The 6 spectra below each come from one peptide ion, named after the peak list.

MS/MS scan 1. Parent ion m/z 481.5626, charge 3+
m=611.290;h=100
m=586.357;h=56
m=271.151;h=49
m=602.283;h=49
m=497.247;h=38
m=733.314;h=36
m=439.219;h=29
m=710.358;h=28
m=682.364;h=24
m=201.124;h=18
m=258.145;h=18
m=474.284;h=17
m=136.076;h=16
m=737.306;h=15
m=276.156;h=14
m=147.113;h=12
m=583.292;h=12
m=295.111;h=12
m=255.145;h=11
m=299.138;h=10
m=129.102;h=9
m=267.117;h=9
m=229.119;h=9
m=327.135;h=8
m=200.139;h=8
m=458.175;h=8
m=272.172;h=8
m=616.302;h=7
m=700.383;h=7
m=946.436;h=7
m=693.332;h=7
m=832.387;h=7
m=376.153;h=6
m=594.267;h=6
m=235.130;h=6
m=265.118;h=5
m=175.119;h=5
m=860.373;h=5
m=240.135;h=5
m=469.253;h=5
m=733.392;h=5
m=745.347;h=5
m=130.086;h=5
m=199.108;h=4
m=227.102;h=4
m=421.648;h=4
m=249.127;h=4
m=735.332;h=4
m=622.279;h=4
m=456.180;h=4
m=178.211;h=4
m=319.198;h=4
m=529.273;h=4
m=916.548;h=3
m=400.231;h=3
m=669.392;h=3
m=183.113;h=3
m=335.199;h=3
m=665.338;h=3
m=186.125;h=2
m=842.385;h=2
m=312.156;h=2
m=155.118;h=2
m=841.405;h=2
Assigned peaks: y1 +K (147.113) | y2 +E (276.156) | y3 +Y (439.219) | y4 +Y (602.283) | y6 +VM (832.387) | y7 +N (946.436) | b2 +RN (271.151) | b4 +PE (497.247) | b4++ (249.127) | b5 +N (611.290) | b6 +V (710.358) | b7 +M (841.405) | y1-H2O (129.102) | y1-NH3 (130.086) | y2-H2O (258.145) | b5-NH3 (594.267) | b6-NH3 (693.332) | a4 (469.253) | a5 (583.292) | a6 (682.364) | int. PE-CO (199.108) | int. PE (227.102) | int. MY-CO (267.117) | int. MY (295.111) | int. YY-CO (299.138) | int. YY (327.135) | int. YYE (456.180) | int. MYY (458.175) | imm. Y (136.076)
Peptide candidates:
- RNPENVMYYEK, 99%
Molecular formula: C63H95N17O20S | Share of listed intensity explained: 64% | Taxon: Trichoplusia ni | Order not fixed by the main ion series: R1-N2, P3-E4

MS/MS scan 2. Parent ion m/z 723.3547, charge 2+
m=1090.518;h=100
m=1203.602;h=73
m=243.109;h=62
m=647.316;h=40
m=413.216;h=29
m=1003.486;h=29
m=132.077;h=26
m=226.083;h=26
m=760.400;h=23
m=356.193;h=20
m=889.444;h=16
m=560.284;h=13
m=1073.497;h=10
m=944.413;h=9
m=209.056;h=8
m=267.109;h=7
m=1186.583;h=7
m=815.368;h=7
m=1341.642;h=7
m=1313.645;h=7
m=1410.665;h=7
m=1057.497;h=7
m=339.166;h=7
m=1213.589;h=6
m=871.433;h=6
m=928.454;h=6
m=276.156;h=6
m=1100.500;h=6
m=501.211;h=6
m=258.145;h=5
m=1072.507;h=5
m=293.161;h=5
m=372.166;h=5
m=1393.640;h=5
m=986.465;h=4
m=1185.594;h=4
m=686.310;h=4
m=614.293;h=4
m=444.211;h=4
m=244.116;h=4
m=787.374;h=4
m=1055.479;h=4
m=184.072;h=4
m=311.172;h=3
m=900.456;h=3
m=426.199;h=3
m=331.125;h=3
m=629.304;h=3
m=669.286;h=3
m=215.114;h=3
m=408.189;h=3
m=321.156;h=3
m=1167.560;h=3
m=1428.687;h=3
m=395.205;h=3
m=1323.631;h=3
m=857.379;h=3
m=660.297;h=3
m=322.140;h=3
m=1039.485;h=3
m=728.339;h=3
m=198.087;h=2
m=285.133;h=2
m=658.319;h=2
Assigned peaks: y2 +EK (276.156) | y3 +H (413.216) | y4 +F (560.284) | y5 +S (647.316) | y6 +I (760.400) | y7 +E (889.444) | y8 +N (1003.486) | y9 +S (1090.518) | y10 +L (1203.602) | b2 +NQ (243.109) | b3 +L (356.193) | b6 +SNE (686.310) | y2-H2O (258.145) | y3-H2O (395.205) | y5-H2O (629.304) | y7-H2O (871.433) | y8-NH3 (986.465) | y9-H2O (1072.507) | y9-NH3 (1073.497) | y10-H2O (1185.594) | y10-NH3 (1186.583) | y11-H2O (1313.645) | b2-NH3 (226.083) | b3-NH3 (339.166) | b4-NH3 (426.199) | b6-NH3 (669.286) | a2 (215.114) | a6 (658.319) | int. HE (267.109) | int. FH (285.133) | int. SNE (331.125) | int. SFH (372.166) | int. LSNE (444.211) | int. SFHE (501.211)
Peptide candidates:
- NQLSNEISFHEK, 99%
Molecular formula: C62H96N18O22 | Share of listed intensity explained: 78% | Taxon: Trichoplusia ni | Order not fixed by the main ion series: N1-Q2, E11-K12

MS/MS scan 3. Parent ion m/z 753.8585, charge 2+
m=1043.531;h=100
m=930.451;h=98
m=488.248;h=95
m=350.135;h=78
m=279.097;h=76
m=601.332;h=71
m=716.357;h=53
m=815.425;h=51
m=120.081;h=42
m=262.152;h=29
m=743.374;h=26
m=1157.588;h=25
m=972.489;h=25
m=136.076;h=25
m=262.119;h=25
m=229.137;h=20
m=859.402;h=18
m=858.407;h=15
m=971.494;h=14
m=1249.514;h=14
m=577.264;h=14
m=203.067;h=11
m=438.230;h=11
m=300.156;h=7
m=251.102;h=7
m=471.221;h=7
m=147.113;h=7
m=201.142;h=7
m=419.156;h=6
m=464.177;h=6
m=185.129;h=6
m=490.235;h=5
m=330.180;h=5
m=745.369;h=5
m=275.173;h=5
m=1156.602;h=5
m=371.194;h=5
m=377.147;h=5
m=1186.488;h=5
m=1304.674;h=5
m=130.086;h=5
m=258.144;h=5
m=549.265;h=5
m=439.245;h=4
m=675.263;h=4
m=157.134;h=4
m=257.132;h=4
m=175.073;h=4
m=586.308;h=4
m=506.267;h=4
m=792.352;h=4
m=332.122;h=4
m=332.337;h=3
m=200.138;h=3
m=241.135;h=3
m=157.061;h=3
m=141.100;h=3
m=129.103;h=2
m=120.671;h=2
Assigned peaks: y2 +SR (262.152) | y4 +PE (488.248) | y5 +I (601.332) | y6 +D (716.357) | y7 +V (815.425) | y8 +D (930.451) | y9 +L (1043.531) | y10 +N (1157.588) | b2 +SD (203.067) | b3 +F (350.135) | b4 +N (464.177) | b5 +L (577.264) | y4-NH3 (471.221) | b3-H2O (332.122) | b6-NH3 (675.263) | a2 (175.073) | a5 (549.265) | int. FN (262.119) | int. DFN (377.147) | imm. F (120.081)
Peptide candidates:
- SDFNLDVDIPESR, 99%
Molecular formula: C64H99N17O25 | Share of listed intensity explained: 66% | Taxon: Trichoplusia ni | Order not fixed by the main ion series: S1-D2, P10-E11, S12-R13

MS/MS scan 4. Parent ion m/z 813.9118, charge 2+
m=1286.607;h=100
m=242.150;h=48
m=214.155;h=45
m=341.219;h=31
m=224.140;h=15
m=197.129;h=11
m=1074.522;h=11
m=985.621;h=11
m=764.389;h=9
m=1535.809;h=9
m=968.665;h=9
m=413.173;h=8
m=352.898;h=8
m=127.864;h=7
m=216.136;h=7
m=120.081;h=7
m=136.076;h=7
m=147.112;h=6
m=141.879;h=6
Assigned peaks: y1 +K (147.112) | y6 (764.389) | y8 +FY (1074.522) | y10 +PD (1286.607) | b2 +QL (242.150) | b3 +V (341.219) | b2-H2O (224.140) | a2 (214.155) | int. VP (197.129) | imm. F (120.081) | imm. Y (136.076)
Peptide candidates:
- QLVPDFYNFEVQK, 90%
Molecular formula: C77H111N17O22 | Share of listed intensity explained: 82% | Taxon: Trichoplusia ni | Order not fixed by the main ion series: Q1-L2, P4-D5, F6-Y7, N8-Q12

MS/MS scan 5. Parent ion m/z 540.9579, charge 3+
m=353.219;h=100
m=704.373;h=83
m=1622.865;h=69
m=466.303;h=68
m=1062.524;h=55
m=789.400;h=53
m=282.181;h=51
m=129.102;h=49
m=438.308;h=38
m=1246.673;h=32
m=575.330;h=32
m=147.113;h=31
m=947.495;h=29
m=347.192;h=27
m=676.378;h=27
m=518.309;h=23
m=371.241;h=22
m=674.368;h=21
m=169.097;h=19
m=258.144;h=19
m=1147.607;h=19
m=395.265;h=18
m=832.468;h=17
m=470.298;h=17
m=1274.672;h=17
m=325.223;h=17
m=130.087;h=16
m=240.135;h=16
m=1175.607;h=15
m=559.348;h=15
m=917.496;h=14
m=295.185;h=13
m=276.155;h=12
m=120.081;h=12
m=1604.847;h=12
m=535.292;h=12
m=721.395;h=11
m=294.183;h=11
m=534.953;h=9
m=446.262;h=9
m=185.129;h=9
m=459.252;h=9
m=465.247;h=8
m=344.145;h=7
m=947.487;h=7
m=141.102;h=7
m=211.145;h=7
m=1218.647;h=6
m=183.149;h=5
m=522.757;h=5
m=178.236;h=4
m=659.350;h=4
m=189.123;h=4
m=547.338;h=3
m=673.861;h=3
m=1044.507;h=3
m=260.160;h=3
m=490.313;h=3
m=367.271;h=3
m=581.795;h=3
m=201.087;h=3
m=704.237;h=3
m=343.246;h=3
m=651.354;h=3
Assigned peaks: y1 +K (147.113) | y2 +E (276.155) | y3 +A (347.192) | y4 +V (446.262) | y5 +L (559.348) | y6 +D (674.368) | y7 +D (789.400) | y8 +K (917.496) | y8++ (459.252) | b3 +RTI (371.241) | b4 +F (518.309) | b5 +G (575.330) | b6 +E (704.373) | b7 +K (832.468) | b8 +D (947.495) | b9 +D (1062.524) | b10 +L (1175.607) | b11 +V (1274.672) | y1-H2O (129.102) | y1-NH3 (130.087) | y2-H2O (258.144) | b8-H2O++ (465.247) | b9-H2O (1044.507) | b9-H2O++ (522.757) | a3 (343.246) | a4 (490.313) | a5 (547.338) | a6 (676.378) | a10 (1147.607) | a11 (1246.673) | parent-H2O+++ (534.953) | int. AE (201.087) | int. DDL (344.145) | imm. F (120.081) | parent-H2O+++ iso1 (535.292)
Peptide candidates:
- RTIFGEKDDLVAEK, 99%
Molecular formula: C71H117N19O24 | Share of listed intensity explained: 57% | Order not fixed by the main ion series: R1-I3

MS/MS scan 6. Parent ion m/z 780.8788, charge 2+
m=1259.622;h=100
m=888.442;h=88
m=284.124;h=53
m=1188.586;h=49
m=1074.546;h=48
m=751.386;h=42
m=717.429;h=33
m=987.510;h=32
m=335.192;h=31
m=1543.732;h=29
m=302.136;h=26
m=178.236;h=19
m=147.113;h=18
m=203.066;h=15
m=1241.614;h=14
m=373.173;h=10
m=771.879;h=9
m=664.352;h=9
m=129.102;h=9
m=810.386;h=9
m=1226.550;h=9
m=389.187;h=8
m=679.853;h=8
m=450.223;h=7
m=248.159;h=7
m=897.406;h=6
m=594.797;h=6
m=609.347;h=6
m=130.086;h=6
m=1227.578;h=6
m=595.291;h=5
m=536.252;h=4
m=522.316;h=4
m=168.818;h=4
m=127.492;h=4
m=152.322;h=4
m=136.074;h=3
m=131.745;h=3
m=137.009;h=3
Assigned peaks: y1 +K (147.113) | y2 +T (248.159) | y3 +S (335.192) | y4 +D (450.223) | y6 +TL (664.352) | y7 +S (751.386) | y8 +H (888.442) | y9 +V (987.510) | y10 +S (1074.546) | y11 +N (1188.586) | y11++ (594.797) | y12 +A (1259.622) | y13++ +V (679.853) | b2 +DS (203.066) | b3 +V (302.136) | b4 +A (373.173) | b9 (897.406) | b12 +TLD (1226.550) | y1-H2O (129.102) | y1-NH3 (130.086) | y12-H2O (1241.614) | b3-H2O (284.124) | parent-H2O++ (771.879)
Peptide candidates:
- DSVANSVHSTLDSTK, 99%
Molecular formula: C63H105N19O27 | Share of listed intensity explained: 81% | Taxon: Trichoplusia ni | Order not fixed by the main ion series: D1-S2, T10-L11

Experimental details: Species in the dataset: Spodoptera frugiperda and Trichoplusia ni. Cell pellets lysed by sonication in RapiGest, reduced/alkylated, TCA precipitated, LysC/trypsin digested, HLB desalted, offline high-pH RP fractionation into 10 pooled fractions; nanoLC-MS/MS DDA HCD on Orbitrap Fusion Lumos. The protease used was trypsin. Charge deconvolution was applied to those fragments whose charge was readable.